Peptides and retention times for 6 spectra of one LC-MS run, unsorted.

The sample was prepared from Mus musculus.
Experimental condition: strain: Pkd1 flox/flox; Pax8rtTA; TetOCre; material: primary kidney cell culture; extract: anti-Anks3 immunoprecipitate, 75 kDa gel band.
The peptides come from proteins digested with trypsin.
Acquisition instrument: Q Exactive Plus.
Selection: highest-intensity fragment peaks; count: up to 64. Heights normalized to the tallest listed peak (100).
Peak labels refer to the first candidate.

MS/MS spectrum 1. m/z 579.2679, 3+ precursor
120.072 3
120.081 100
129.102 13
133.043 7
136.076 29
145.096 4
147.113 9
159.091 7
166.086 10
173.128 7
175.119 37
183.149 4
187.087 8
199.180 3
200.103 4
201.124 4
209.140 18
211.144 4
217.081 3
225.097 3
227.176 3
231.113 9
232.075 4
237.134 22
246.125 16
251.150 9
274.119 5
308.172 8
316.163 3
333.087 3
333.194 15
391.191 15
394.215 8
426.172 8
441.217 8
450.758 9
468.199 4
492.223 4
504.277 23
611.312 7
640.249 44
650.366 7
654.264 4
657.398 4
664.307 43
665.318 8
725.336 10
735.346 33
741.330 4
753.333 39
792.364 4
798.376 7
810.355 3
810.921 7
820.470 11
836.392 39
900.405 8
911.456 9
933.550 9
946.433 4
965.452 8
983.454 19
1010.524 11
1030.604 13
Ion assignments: F immonium (120.081); C(cam) immonium (133.043); y1 (175.119); a2 (209.140); int. TD (217.081); int. AC(+57.02) (232.075); b2 (237.134); b3 (308.172); int. C(+57.02)GD (333.087); y3 (391.191); b4 (468.199); b9-H2O^2 (492.223); y4 (504.277); b6 (640.249); y5 (664.307); a7 (725.336); y6 (735.346); y13-H2O^2 (741.330); b7 (753.333); y7 (836.392); b8 (900.405); y8-H2O (965.452); y8 (983.454)
Best match: HVAC(+57.02)GDLFTAC(+57.02)LTDR [99%]
tR = 95.1 min

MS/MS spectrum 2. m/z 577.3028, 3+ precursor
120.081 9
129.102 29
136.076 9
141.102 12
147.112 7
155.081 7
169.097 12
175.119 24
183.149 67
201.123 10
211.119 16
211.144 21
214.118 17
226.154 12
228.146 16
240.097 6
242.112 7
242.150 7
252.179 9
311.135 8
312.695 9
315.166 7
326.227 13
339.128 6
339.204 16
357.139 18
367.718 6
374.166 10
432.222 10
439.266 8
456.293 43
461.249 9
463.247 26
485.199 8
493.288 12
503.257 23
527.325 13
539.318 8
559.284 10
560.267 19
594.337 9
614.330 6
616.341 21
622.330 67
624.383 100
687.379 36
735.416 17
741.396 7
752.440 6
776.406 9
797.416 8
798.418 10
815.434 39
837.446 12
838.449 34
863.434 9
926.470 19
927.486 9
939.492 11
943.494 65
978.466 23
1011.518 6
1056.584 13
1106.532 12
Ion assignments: y1 (175.119); b2-NH3 (211.119); b2 (228.146); int. PGS (242.112); y6^2 (312.695); int. PGSD (357.139); b9^2 (432.222); y4-NH3 (439.266); y4 (456.293); int. PGSDQ (485.199); b5 (493.288); y5 (527.325); a6 (594.337); b6 (622.330); y6 (624.383); y7-NH3 (735.416); y7 (752.440); b8 (776.406); b9 (863.434); b10 (978.466); y10 (1011.518)
Best match: ARPPAEPGSDQPAPLAR [99%]
tR = 48.6 min

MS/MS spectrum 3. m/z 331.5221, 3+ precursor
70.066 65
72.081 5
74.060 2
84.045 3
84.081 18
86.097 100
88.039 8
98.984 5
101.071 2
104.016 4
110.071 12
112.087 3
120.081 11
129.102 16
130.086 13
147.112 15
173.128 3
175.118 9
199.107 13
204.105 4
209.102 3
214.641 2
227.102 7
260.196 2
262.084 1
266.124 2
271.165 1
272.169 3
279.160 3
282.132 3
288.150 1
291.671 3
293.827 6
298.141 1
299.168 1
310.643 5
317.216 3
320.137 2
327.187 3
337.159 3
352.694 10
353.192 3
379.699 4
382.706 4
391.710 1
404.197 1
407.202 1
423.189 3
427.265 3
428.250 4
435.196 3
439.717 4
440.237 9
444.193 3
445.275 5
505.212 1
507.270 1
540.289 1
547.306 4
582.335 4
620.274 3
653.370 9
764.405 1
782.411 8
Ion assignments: P immonium (70.066); y1^2 (74.060); E-H2O immonium (84.045); K-NH3 immonium (84.081); L/I immonium (86.097); Q immonium (101.071); H immonium (110.071); y1-H2O (129.102); y1-NH3 (130.086); y1 (147.112); int. PE-CO (199.107); int. AH (209.102); int. PE (227.102); y2 (260.196); int. HQ (266.124); y5^2 (291.671); y8^3 (293.827); int. PEA (298.141); int. QGL (299.168); y3 (317.216); y6^2 (327.187); int. AHQ (337.159); y7-H2O^2 (382.706); y7^2 (391.710); y4-H2O (427.265); y4-NH3 (428.250); int. PEAH (435.196); y8^2 (440.237); y4 (445.275); y5 (582.335); int. PEAHQG (620.274); y6 (653.370); y7-H2O (764.405); y7 (782.411)
Best match: LPEAHQGLK [99%]
tR = 32.9 min

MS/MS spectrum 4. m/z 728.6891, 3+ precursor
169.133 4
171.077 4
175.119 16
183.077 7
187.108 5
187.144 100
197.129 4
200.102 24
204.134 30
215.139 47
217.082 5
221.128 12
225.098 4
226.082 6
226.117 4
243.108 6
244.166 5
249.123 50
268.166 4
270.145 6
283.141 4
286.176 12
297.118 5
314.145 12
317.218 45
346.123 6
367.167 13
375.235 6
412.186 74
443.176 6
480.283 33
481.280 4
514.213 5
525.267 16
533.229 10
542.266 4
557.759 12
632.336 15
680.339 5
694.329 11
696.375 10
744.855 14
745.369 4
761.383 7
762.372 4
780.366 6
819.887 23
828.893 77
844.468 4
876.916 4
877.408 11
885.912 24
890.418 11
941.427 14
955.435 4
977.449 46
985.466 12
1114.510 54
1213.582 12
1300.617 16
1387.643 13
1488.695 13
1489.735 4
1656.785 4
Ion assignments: y1 (175.119); int. SV (187.108); a2 (187.144); b2-H2O (197.129); int. AQ (200.102); b2 (215.139); int. SE (217.082); int. HS (225.098); int. QN (243.108); b3-H2O (268.166); int. PAT (270.145); int. NPA (283.141); b3 (286.176); int. AQN (314.145); int. SEE (346.123); y3 (375.235); y10^2 (557.759); y6 (632.336); y13^2 (694.329); b7 (696.375); y14^2 (744.855); y7 (761.383); y15^2 (780.366); y16-H2O^2 (819.887); y16^2 (828.893); y17-H2O^2 (876.916); y17-NH3^2 (877.408); y17^2 (885.912); y8 (890.418); y18-NH3^2 (941.427); y9 (977.449); y19^2 (985.466); y10 (1114.510); y11 (1213.582); y12 (1300.617); y13 (1387.643); y14 (1488.695); y16 (1656.785)
Best match: TLAQNPATSSVHSEEGAESIR [99%]
tR = 58.3 min

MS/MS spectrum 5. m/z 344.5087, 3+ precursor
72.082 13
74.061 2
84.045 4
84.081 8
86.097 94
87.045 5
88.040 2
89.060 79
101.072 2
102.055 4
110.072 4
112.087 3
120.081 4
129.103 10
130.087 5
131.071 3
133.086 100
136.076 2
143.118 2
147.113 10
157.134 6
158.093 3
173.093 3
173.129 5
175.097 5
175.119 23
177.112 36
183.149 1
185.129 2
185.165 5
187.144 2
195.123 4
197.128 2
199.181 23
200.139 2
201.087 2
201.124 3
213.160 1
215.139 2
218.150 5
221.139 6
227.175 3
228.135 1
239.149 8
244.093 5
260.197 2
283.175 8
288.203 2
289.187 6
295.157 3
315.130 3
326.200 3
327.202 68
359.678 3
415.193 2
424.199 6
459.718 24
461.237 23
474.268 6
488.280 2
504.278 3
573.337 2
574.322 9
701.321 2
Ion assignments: E-H2O immonium (84.045); L/I immonium (86.097); E immonium (102.055); R-NH3 immonium (112.087); a2 (157.134); y1-NH3 (158.093); y1 (175.119); b2 (185.129); y4^2 (295.157); y5^2 (359.678); y6-H2O^2 (415.193); y6^2 (424.199); y7^2 (459.718); y5-NH3 (701.321)
Best match: LAEEERER [98%]
tR = 20.6 min

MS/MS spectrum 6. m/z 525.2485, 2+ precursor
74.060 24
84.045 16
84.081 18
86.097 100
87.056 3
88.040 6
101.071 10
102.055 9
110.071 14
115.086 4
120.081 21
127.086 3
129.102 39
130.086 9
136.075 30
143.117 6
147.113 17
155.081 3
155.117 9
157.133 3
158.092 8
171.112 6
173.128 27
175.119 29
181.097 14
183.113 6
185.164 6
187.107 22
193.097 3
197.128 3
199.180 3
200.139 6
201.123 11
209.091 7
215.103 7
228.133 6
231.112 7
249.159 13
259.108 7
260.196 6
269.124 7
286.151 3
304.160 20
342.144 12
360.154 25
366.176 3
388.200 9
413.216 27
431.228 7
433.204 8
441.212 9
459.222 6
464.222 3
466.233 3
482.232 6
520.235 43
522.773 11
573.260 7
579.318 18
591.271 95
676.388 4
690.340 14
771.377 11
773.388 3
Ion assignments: T immonium (74.060); a1 (84.045); Q immonium (101.071); E immonium (102.055); F immonium (120.081); y1-NH3 (158.092); y1 (175.119); a2 (231.112); b2 (259.108); y2-H2O (286.151); y2 (304.160); b3-H2O (342.144); b3 (360.154); a4 (431.228); y3 (433.204); b4-H2O (441.212); b4 (459.222); y4 (520.235); y5-H2O (573.260); y5 (591.271); y6 (690.340)
Best match: (-17.03)-QFTVASEER [99%]
tR = 71.8 min